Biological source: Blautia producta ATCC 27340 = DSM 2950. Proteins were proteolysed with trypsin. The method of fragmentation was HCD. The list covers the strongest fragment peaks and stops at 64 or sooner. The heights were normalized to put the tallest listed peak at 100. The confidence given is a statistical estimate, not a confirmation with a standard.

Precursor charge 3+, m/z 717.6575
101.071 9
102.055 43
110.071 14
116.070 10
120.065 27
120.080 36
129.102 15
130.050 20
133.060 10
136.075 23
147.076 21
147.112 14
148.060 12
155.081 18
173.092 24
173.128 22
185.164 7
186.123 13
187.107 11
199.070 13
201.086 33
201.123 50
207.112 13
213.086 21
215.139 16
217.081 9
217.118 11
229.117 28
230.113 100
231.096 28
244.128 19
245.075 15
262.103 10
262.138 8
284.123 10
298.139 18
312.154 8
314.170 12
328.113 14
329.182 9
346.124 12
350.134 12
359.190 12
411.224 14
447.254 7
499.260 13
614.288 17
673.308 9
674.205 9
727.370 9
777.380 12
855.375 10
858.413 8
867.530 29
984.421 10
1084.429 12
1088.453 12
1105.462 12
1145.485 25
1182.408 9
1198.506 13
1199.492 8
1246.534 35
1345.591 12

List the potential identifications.
AEFDETLVTGN[+0.9840]DMIDSQHK
Assignment confidence: 95%

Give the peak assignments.
ion	m/z
y1 +K	147.112
y4 +SQH	499.260
y5 +D	614.288
y6 +I	727.370
y7 +M	858.413
y10 +GN[+0.9840]D	1145.485
y11 +T	1246.534
y12 +V	1345.591
y12^2	673.308
b2 +AE	201.086
y1-18	129.102
a2	173.092
internal DET-18	328.113
internal DET	346.124
imm. Q	101.071
imm. E	102.055
imm. H	110.071
imm. F	120.080